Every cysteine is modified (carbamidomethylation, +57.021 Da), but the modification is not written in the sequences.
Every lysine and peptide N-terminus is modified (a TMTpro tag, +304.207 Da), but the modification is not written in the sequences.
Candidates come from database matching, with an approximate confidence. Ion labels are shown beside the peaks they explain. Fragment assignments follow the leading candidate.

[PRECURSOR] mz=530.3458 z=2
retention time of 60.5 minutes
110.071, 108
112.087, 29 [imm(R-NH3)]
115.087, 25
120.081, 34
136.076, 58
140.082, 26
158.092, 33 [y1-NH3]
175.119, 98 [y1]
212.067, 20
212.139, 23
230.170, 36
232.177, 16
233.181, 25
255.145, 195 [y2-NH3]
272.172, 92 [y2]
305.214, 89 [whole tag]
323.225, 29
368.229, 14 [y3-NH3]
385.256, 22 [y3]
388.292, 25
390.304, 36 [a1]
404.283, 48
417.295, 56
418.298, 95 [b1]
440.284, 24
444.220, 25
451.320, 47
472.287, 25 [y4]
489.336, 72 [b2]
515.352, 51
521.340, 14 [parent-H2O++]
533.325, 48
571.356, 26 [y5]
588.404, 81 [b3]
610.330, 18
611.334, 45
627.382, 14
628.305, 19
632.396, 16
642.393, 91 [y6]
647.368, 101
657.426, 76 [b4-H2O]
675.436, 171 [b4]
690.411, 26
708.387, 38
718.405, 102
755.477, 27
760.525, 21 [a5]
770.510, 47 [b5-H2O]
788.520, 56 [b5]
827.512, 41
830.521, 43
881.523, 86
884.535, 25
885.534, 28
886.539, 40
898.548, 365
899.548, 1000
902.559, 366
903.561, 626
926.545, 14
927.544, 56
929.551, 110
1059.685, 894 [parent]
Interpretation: IAVSLPR
Assignment confidence: 80%
Could also be: LAVSLPR (15%)

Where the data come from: The sample originates from Rattus norvegicus. The sample: material: hippocampus; time: aged (70 weeks old at start); tmt mix: ethanol gavage and water gavage rats; fraction: 13. Enzymatic digestion was performed using trypsin. Run on Q Exactive HF.